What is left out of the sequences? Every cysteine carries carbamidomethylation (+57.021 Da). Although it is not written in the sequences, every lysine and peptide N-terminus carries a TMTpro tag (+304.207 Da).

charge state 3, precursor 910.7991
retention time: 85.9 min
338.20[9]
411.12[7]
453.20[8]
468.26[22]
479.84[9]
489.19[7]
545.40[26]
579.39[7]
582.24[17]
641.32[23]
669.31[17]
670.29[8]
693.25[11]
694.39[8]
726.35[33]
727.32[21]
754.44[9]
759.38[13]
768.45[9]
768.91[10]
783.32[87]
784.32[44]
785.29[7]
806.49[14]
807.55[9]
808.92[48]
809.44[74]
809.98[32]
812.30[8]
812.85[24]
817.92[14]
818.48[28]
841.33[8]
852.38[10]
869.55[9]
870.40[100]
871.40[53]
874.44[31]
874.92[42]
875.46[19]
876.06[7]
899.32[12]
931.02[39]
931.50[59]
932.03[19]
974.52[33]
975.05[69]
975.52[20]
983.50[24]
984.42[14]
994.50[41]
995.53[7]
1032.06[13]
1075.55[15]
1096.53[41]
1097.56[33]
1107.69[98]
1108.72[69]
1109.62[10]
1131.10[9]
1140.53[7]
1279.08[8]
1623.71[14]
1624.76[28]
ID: YPQISTLPDDTVLISGGSEDYR
Est. probability: 0.99
Lower-ranked matches: -
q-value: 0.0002 | From protein: Putative secreted protein (KY5_2989, A0A291Q938) | Organism: Streptomyces formicae | Order not fixed by the main ion series: P2-I4, S5-T6, P8-T11
Annotated peaks:
mz,ion
338.20,y2
453.20,y3
582.24,y4
669.31,y5
726.35,y6
783.32,y7
870.40,y8
983.50,y9
1096.53,y10
1623.71,y15
812.85,y15++
468.26,b1
806.49,b4
994.50,b6
1107.69,b7
768.45,b11++
817.92,b12++
874.92,b13++
931.50,b14++
974.52,b15++
1279.08,b21++
852.38,y8-H2O
759.38,b11-H2O++
808.92,b12-H2O++
670.29,y5 M+1
784.32,y7 M+1
807.55,b4 M+1
871.40,y8 M+1
984.42,y9 M+1
995.53,b6 M+1
1097.56,y10 M+1
1108.72,b7 M+1

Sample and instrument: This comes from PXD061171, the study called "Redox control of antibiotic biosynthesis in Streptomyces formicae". Sample: Streptomyces formicae. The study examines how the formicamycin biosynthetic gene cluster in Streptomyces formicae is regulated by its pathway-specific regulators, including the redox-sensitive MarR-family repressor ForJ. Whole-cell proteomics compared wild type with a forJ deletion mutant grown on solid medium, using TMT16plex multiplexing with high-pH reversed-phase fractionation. Sample details: material: whole-cell biomass; medium: SFM agar; time: 5 days growth. The digestion used trypsin. Spectra were acquired by CID fragmentation; the instrument was Orbitrap Eclipse. Low-resolution MS/MS; allow 0.5 m/z on fragment masses.